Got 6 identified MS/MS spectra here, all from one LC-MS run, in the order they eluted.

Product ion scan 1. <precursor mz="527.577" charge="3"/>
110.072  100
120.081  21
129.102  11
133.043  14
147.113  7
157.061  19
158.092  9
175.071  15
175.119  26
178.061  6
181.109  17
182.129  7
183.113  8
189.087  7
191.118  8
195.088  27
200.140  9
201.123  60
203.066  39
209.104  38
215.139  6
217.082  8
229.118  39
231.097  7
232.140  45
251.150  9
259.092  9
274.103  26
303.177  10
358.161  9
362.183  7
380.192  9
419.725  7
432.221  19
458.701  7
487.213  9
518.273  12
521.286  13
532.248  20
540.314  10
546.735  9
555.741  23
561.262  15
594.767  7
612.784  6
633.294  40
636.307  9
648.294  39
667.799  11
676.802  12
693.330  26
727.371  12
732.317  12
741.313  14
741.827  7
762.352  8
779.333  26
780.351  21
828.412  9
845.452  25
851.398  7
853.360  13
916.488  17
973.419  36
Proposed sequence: VEELHGHMSEAEGR - 99%
Formula: C64H101N21O24S
Theoretical neutral mass: 1579.7049 Da
Share of listed intensity explained: 52%
Order taken from the database: V1-E2, A11-E12
What each peak is:
H immonium: 110.07
y1-NH3: 158.09
y1: 175.12
internal SE-CO: 189.09
internal HG: 195.09
a2: 201.12
internal SE: 217.08
b2: 229.12
internal EE-CO: 231.10
y2: 232.14
internal LH: 251.15
internal EE: 259.09
b3: 358.16
internal ELH-H2O: 362.18
internal ELH: 380.19
y4: 432.22
y8++: 458.70
y9++: 487.21
y10-H2O++: 546.74
y10++: 555.74
y5: 561.26
y6: 648.29
y12-H2O++: 667.80
y12++: 676.80
y13-H2O++: 732.32
y7: 779.33
y9: 973.42

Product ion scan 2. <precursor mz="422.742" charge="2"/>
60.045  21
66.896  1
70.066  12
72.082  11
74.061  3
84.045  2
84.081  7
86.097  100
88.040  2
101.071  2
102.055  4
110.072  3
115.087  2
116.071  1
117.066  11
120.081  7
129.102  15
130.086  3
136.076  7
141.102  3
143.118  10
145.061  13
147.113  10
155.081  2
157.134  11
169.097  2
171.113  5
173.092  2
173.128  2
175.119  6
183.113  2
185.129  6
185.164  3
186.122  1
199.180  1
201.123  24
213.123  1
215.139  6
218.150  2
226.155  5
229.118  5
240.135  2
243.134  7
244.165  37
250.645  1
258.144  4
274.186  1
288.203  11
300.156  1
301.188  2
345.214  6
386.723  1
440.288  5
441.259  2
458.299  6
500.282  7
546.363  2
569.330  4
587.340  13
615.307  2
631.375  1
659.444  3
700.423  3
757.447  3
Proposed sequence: SGLELTPK - 99%
Formula: C37H65N9O13
Theoretical neutral mass: 843.4702 Da
Share of listed intensity explained: 68%
Order taken from the database: none
What each peak is:
a1: 60.05
P immonium: 70.07
T immonium: 74.06
E-H2O immonium: 84.05
K-NH3 immonium: 84.08
L/I immonium: 86.10
E immonium: 102.06
a2: 117.07
y1-H2O: 129.10
y1-NH3: 130.09
internal GL-CO: 143.12
b2: 145.06
y1: 147.11
internal GL: 171.11
internal LT: 215.14
y2-H2O: 226.16
b3-H2O: 240.14
internal LE: 243.13
y2: 244.17
b3: 258.14
internal GLE: 300.16
y3: 345.21
y4-H2O: 440.29
y4: 458.30
y5-H2O: 569.33
y5: 587.34
y6: 700.42
y7: 757.45

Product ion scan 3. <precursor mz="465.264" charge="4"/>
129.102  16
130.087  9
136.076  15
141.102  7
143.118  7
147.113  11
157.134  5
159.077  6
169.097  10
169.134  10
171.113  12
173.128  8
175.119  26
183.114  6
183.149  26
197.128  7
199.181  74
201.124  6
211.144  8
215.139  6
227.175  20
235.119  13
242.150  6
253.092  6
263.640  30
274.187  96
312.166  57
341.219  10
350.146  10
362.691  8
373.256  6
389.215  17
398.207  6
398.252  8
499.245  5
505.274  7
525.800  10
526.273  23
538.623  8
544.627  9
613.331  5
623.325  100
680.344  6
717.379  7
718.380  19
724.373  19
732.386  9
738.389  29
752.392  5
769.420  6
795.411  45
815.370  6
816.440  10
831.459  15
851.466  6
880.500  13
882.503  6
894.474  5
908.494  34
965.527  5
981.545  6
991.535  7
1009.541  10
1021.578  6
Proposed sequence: ILGALRPAGDGLTPHDVR - 99%
Formula: C81H136N26O24
Theoretical neutral mass: 1857.0221 Da
Share of listed intensity explained: 59%
Order taken from the database: G3-D10
What each peak is:
internal PA-CO: 141.10
internal LG-CO: 143.12
internal PA: 169.10
internal LG: 171.11
y1: 175.12
internal LT-H2O: 197.13
a2: 199.18
internal LT: 215.14
b2: 227.18
internal PH: 235.12
internal LGA: 242.15
internal HD: 253.09
y4++: 263.64
y2: 274.19
y5++: 312.17
internal PHD: 350.15
y6++: 362.69
y3: 389.22
internal GALR: 398.25
y4: 526.27
y16+++: 544.63
y5: 623.33
y6: 724.37
y16++: 816.44
y8: 894.47
b11: 1021.58

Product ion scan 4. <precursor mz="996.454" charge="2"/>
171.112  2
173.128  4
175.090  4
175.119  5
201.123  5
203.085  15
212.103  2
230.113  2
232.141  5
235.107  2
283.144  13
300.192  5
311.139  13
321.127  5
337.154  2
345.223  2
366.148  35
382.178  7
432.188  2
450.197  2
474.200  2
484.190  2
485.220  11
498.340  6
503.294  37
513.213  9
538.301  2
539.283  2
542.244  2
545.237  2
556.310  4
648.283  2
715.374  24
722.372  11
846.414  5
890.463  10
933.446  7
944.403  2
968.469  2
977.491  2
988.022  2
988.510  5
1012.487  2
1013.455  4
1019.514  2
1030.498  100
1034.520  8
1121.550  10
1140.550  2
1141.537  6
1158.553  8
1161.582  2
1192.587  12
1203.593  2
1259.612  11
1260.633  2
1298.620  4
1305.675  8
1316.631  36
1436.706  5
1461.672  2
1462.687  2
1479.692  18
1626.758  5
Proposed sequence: MAYFYGTQPSMPDGTLGR - 99%
Formula: C88H130N22O27S2
Theoretical neutral mass: 1990.8917 Da
Share of listed intensity explained: 75%
Order taken from the database: M1-A2, P12-D13, G14-T15
What each peak is:
internal LG: 171.11
a2: 175.09
y1: 175.12
b2: 203.09
internal TQ-H2O: 212.10
internal TQ: 230.11
y2: 232.14
internal AY: 235.11
internal YF-CO: 283.14
internal YF: 311.14
y3: 345.22
b3: 366.15
internal AYF: 382.18
internal YGTQ: 450.20
internal YFY: 474.20
a4: 485.22
y5: 503.29
b4: 513.21
internal AYFY: 545.24
y7: 715.37
y8: 846.41
y9: 933.45
b8-H2O: 944.40
y10-H2O: 1012.49
y10: 1030.50
y11-H2O: 1140.55
y11-NH3: 1141.54
y11: 1158.55
y12: 1259.61
y13-H2O: 1298.62
y13: 1316.63
y14-H2O: 1461.67
y14-H2O isotope: 1462.69
y14: 1479.69
y15: 1626.76
Apparently also in the isolation window: SLVANAMLASGSPAPYDTVK (2+, m/z 996.51): b2 201.12, b3 300.19, b6 556.31, y6 722.37, y8 890.46, y9 977.49, y10 1034.52, y11 1121.55, y12 1192.59, y13 1305.68, y14 1436.71

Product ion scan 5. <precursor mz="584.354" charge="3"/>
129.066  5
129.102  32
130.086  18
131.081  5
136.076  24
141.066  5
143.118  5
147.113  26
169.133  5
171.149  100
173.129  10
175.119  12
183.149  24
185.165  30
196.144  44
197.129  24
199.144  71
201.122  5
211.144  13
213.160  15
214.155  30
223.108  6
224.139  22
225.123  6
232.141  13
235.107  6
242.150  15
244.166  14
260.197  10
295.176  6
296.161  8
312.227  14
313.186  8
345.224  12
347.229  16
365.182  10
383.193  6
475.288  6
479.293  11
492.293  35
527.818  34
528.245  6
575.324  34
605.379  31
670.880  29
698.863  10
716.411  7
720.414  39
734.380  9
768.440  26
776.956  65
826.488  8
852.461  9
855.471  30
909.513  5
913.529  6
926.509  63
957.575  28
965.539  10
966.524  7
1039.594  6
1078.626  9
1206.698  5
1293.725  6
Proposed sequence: VVLVGDVRPDIIQSLK - 99%
Formula: C79H139N21O23
Theoretical neutral mass: 1750.0353 Da
Share of listed intensity explained: 39%
Order taken from the database: G5-R8, P9-I12
What each peak is:
y1-H2O: 129.10
y1-NH3: 130.09
y1: 147.11
a2: 171.15
b2: 199.14
y2: 260.20
b3: 312.23
y3: 347.23
y4: 475.29
y12++: 670.88
y13++: 720.41
y14-NH3++: 768.44
y14++: 776.96
y15++: 826.49
y8: 913.53
Apparently also in the isolation window: QLASYLFLGR (2+, m/z 584.33): y1 175.12, y2 232.14, b2 242.15, b3 313.19, y3 345.22, y4 492.29, y5 605.38, y7 855.47, y8 926.51, y9 1039.59

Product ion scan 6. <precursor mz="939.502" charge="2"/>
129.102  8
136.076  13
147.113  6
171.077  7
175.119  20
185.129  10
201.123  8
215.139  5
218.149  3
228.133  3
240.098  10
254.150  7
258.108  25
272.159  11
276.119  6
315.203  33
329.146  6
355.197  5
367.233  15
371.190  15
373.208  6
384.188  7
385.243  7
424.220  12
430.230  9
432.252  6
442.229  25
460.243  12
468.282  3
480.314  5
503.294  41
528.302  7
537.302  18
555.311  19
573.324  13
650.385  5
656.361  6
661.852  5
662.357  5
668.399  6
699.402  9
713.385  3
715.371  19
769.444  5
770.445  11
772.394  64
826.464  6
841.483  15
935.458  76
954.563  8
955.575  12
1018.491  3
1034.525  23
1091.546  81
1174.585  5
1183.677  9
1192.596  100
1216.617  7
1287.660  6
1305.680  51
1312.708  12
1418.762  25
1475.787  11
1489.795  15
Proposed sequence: STSIALLTGVYGPDAGSIR - 99%
Formula: C82H136N22O28
Theoretical neutral mass: 1876.9894 Da
Share of listed intensity explained: 73%
Order taken from the database: S1-S3, P13-D14, G16-I18
What each peak is:
Y immonium: 136.08
b2-H2O: 171.08
y1: 175.12
internal IA: 185.13
internal SI: 201.12
internal LT: 215.14
internal SIA-H2O: 254.15
b3-H2O: 258.11
internal SIA: 272.16
b3: 276.12
b4-H2O: 371.19
internal TSIA: 373.21
internal SIAL: 385.24
y4: 432.25
b5-H2O: 442.23
b5: 460.24
y5: 503.29
b6-H2O: 555.31
b6: 573.32
b7-H2O: 668.40
y7: 715.37
b8-H2O: 769.44
y8: 772.39
b9-H2O: 826.46
y9: 935.46
y10: 1034.53
y11: 1091.55
y12-H2O: 1174.59
y12: 1192.60
y13-H2O: 1287.66
y13: 1305.68
y14: 1418.76
y15: 1489.80

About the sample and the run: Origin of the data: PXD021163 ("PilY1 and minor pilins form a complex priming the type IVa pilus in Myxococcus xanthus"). Sample species: Myxococcus xanthus DK 1622. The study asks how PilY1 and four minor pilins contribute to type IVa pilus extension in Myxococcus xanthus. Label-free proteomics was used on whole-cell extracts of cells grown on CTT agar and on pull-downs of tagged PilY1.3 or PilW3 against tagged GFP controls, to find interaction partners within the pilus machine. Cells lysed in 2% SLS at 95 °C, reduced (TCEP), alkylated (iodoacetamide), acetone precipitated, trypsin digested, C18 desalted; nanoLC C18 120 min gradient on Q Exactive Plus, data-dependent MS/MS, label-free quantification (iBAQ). The sample: strain: DK1622 derivative. Digestion was done with trypsin.